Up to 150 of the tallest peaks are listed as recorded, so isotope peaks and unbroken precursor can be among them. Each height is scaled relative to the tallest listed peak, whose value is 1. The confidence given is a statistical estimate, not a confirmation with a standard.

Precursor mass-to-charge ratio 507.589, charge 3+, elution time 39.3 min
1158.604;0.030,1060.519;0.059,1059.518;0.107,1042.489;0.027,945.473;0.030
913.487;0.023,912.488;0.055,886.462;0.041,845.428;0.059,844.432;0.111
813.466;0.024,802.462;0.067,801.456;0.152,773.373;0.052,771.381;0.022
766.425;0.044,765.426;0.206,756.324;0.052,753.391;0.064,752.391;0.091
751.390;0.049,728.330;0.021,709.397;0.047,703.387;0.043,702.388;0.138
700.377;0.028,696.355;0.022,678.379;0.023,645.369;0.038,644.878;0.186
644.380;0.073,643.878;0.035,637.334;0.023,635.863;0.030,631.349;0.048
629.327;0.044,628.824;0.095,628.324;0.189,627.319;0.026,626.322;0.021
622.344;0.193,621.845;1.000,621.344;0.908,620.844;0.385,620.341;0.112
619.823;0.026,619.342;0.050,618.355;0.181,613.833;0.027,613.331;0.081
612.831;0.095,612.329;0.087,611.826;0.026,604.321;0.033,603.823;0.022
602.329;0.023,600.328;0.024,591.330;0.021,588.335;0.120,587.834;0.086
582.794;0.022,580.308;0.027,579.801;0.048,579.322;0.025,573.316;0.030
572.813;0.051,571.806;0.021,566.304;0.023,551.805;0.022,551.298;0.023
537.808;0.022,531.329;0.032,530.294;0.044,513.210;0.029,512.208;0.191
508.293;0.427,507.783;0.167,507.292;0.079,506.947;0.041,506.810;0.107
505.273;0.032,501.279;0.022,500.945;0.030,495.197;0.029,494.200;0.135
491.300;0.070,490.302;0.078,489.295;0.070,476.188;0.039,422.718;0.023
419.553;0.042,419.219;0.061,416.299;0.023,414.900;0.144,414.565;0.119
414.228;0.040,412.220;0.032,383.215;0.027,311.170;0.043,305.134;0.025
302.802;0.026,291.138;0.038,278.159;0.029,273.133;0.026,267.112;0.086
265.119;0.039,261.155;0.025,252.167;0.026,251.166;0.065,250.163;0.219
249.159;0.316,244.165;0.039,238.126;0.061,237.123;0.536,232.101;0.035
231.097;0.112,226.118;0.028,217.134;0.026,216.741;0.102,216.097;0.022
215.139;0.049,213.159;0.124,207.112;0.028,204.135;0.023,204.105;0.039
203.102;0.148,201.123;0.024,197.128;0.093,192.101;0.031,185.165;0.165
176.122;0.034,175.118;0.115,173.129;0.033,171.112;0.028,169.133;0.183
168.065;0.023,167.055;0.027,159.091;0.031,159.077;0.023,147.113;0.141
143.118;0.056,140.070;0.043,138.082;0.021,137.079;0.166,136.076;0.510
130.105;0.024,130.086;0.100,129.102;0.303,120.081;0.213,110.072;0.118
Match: HEASSPFFSDRLK [confident, 99%]
Modifications: none
Molecular formula: C68H101N19O21
Theoretical neutral mass: 1519.7419 Da
Share of listed intensity explained: 16%
Cleavages seen: 8 of 12
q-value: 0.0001
Species: Mus musculus
Observed mass: 1519.745 Da
Annotated peaks:
147.113	y1
416.299	y3
531.329	y4
618.355	y5
765.426	y6
383.215	y6^2
912.488	y7
505.273	y8^2
267.112	b2
512.208	b5
305.134	b6^2
756.324	b7
129.102	y1-H2O
130.086	y1-NH3
494.200	b5-H2O
728.330	a7
110.072	imm H
120.081	imm F
130.105	y1-H2O isotope
513.210	b5 isotope
766.425	y6 isotope
913.487	y7 isotope

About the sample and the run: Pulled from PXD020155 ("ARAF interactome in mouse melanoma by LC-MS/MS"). Sample species: Mus musculus. Sample conditions: strain: NRAS-mutated mouse melanoma cells; material: cultured melanoma cells; medium: HAM F-12 with 10% fetal bovine serum; extract: anti-ARAF immunoprecipitation, on-bead tryptic digest. For digestion, trypsin was used. The measurements used Q Exactive HF-X as the mass spectrometer and HCD for fragmentation.